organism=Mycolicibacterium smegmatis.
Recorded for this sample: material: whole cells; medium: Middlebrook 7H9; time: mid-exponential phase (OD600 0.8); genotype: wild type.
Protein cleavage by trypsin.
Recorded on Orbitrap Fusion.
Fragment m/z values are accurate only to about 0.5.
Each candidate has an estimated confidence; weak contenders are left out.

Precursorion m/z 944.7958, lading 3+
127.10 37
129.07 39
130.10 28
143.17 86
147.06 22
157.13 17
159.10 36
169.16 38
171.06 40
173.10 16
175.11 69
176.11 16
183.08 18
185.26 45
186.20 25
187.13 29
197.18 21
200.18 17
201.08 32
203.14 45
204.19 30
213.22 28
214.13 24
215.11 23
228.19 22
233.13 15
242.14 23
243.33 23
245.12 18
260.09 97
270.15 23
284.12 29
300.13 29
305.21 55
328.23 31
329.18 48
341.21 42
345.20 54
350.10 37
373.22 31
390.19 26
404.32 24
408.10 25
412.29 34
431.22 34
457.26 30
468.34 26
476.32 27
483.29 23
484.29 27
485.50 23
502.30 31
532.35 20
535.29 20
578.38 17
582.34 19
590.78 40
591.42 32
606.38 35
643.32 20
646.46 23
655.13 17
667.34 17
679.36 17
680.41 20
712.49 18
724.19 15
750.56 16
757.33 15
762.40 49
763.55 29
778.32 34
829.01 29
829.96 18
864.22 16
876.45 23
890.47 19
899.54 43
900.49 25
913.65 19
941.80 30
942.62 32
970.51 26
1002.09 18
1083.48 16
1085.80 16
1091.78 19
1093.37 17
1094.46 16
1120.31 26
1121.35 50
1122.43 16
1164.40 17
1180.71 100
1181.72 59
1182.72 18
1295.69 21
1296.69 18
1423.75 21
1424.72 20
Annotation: {"147.06": "y1", "204.19": "y2", "305.21": "y3", "404.32": "y4", "535.29": "y5", "606.38": "y6", "762.40": "y8", "899.54": "y9", "970.51": "y10", "1180.71": "y12", "1295.69": "y13", "1423.75": "y15", "712.49": "y15++", "778.32": "y16++", "913.65": "y19++", "941.80": "y20++", "203.14": "b2", "260.09": "b3", "373.22": "b4", "502.30": "b5", "129.07": "y1-H2O", "242.14": "b3-H2O", "484.29": "b5-H2O", "175.11": "a2", "187.13": "y2-NH3 or b4++", "763.55": "y8 13C", "900.49": "y9 13C", "1181.72": "y12 13C", "1296.69": "y13 13C", "1424.72": "y15 13C"}
Candidate: AMGIEYDAVGGLTMGADPLAHGVAMVTGK, near certain, 99%
Formula: C122H198N32O39S3
Calculated monoisotopic mass: 2831.3656 Da
Mass error: -0.0 ppm
Intensity explained: 37%
Taxon: Mycolicibacterium smegmatis
Residues whose order the peaks leave open: A1-M2, Y6-V9, G11-T13, G15-A16, P18-L19, G22-V23